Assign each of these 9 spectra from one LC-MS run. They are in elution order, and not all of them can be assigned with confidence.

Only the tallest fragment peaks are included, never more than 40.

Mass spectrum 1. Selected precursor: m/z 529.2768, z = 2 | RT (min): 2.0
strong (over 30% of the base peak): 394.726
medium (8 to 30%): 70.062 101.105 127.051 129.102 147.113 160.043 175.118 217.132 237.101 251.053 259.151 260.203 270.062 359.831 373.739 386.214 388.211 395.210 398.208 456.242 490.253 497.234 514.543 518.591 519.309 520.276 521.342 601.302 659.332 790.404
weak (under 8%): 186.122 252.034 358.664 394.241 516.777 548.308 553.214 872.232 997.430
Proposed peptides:
  FPQHVHHR (0.90)
Precursor mass error: +2.3 ppm
Bonds covered: 2 of 7
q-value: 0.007
Observed mass: 1056.539 Da
Order not shown by the fragments: F1-H4, V5-H7
What each peak is:
70.062  immonium P
175.118  y1
217.132  a2
520.276  parent-H2O 2+
548.308  y4

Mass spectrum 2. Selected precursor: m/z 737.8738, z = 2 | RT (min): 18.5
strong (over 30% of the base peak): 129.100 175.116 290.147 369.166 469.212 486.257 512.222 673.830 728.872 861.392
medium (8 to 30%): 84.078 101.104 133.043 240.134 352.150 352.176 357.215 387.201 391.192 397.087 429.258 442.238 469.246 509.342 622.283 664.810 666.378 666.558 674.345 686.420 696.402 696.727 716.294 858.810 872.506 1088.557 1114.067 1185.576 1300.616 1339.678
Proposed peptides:
  KEEVKVEVEDDR (0.99)
Precursor mass error: +1.3 ppm
Bonds covered: 7 of 11
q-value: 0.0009
Observed mass: 1473.733 Da
Order not shown by the fragments: E7-D10
What each peak is:
175.116  y1
240.134  b2-H2O
290.147  y2
357.215  b6 2+
486.257  b4
664.810  y11-H2O 2+
673.830  y11 2+
696.402  b6-NH3
728.872  parent-H2O 2+
861.392  y7
1088.557  y9
1185.576  b10
1300.616  b11

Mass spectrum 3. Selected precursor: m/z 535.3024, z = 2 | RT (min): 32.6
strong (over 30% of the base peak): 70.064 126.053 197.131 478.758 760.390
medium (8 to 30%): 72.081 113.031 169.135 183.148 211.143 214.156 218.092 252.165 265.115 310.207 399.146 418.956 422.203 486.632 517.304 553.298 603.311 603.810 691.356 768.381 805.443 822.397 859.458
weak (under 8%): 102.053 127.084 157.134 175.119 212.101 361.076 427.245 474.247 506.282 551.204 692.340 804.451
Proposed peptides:
  IPVGGELQTR (0.98)
Precursor mass error: -2.3 ppm
Bonds covered: 5 of 9
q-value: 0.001
Observed mass: 1068.590 Da
Order not shown by the fragments: G4-E6, L7-T9
What each peak is:
70.064  immonium P
72.081  immonium V
102.053  immonium E
175.119  y1
183.148  a2
211.143  b2
310.207  b3
478.758  y9 2+
517.304  y4
553.298  b6
760.390  y7
859.458  y8

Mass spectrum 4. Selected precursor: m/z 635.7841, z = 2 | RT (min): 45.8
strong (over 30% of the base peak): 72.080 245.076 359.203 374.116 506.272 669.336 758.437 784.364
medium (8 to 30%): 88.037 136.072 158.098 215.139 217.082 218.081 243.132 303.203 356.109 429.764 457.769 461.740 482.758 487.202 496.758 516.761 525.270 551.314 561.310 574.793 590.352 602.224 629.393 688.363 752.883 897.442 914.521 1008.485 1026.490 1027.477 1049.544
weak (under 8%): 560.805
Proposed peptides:
  DEEIDYFPSR (0.99)
Precursor mass error: +1.8 ppm
Bonds covered: 6 of 9
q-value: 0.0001
Observed mass: 1269.554 Da
Order not shown by the fragments: D1-E2, P8-R10
What each peak is:
215.139  int. EI-CO
217.082  a2
243.132  int. EI
245.076  b2
356.109  b3-H2O
359.203  y3
374.116  b3
487.202  b4
506.272  y4
602.224  b5
669.336  y5
784.364  y6
897.442  y7
1008.485  y8-H2O
1026.490  y8

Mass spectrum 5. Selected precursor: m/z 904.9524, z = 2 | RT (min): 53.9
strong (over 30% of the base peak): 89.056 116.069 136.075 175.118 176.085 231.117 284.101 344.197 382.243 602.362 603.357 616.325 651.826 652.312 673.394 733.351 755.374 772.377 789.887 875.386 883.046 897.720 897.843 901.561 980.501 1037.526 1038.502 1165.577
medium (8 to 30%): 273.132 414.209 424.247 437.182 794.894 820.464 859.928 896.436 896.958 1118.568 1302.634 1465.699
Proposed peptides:
  VMLYHQGC[Carbamidomethyl]FAGGTVLR (0.99)
Precursor mass error: +2.2 ppm
Bonds covered: 10 of 15
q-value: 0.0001
Observed mass: 1807.890 Da
Order not shown by the fragments: V1-M2, G11-L15
What each peak is:
136.075  immonium Y
175.118  y1
231.117  b2
344.197  b3
414.209  int. LYH
602.362  y6
651.826  y12 2+
673.394  y7
733.351  y13 2+
772.377  b6
789.887  y14 2+
820.464  y8
896.436  parent-NH3 2+
980.501  y9
1037.526  y10
1165.577  y11
1302.634  y12
1465.699  y13

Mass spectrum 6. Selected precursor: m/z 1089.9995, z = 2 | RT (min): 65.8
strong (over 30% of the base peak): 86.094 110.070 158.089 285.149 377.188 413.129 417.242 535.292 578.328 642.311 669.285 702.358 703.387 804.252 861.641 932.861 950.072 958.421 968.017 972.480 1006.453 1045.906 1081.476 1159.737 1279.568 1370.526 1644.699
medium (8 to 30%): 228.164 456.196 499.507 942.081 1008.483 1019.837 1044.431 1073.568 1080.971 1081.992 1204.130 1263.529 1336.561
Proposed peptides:
  AAAALHDC[Carbamidomethyl]FSNFGDAVDEIR (0.60)
Observed mass: 2177.984 Da
What each peak is:
86.094  immonium L/I
110.070  immonium H
417.242  y3
535.292  b6
1080.971  parent-H2O 2+
1081.476  parent-NH3 2+
1644.699  y14

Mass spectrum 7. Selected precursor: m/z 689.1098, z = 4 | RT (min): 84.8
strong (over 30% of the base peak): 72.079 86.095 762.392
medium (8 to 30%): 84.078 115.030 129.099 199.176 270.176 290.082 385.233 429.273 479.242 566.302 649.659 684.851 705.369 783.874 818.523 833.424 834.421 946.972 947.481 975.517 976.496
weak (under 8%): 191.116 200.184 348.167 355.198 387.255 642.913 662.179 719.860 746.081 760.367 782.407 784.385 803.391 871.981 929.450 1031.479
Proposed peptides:
  VGIC[Carbamidomethyl]ELPFHPISSEVIGGVGGTC[Carbamidomethyl]VIR (0.60)
Observed mass: 2752.410 Da
What each peak is:
72.079  immonium V
86.095  immonium L/I
290.082  int. C[Carbamidomethyl]E
479.242  y10-H2O 2+
684.851  parent-NH3 4+
705.369  y6
762.392  y7
783.874  b14 2+
833.424  b15 2+
946.972  b18 2+
947.481  b18 2+ isotope
975.517  y10

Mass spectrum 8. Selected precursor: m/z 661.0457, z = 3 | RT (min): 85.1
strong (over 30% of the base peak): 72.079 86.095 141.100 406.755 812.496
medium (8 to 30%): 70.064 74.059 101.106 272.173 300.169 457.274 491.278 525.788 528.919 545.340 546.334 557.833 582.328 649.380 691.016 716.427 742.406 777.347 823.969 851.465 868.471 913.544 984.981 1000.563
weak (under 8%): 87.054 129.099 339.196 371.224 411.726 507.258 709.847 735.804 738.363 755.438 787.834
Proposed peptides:
  IWVGQNGLLSTPAVSAVIR (0.90)
Precursor mass error: -0.2 ppm
Bonds covered: 6 of 18
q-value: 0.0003
Observed mass: 1980.115 Da
Order not shown by the fragments: I1-W2, V3-L8, P12-V14, S15-R19
What each peak is:
70.064  immonium P
72.079  immonium V
74.059  immonium T
86.095  immonium L/I
87.054  immonium N
272.173  a2
300.169  b2
406.755  y8 2+
457.274  y9 2+
545.340  y5
738.363  b7-NH3
812.496  y8
868.471  b8
913.544  y9
1000.563  y10

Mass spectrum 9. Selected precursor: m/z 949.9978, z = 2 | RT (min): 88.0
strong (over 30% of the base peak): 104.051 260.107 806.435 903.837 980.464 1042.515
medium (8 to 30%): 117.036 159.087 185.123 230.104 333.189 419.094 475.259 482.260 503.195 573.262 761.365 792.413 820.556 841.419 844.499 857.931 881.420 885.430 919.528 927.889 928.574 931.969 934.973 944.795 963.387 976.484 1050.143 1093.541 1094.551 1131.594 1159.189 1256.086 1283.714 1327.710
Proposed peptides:
  LAMQEFM[Oxidation]ILPVGASTFK (0.80)
  LAM[Oxidation]QEFMILPVGASTFK (0.10)
Observed mass: 1897.981 Da
What each peak is (first sequence):
104.051  immonium M
482.260  y4
573.262  b5
792.413  y14 2+
806.435  y8
857.931  y15 2+
919.528  y9
980.464  b8
1093.541  b9
1094.551  b9 isotope

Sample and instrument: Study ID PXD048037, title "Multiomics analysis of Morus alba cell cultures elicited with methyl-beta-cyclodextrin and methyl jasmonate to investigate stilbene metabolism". The material is from Morus alba. Experimental condition: material: suspension culture cells; extract: total protein, phenol extraction, tryptic digest. The protein sample was treated with trypsin for digestion. Precursors were fragmented using CID; instrument: 6550 iFunnel Q-TOF LC/MS.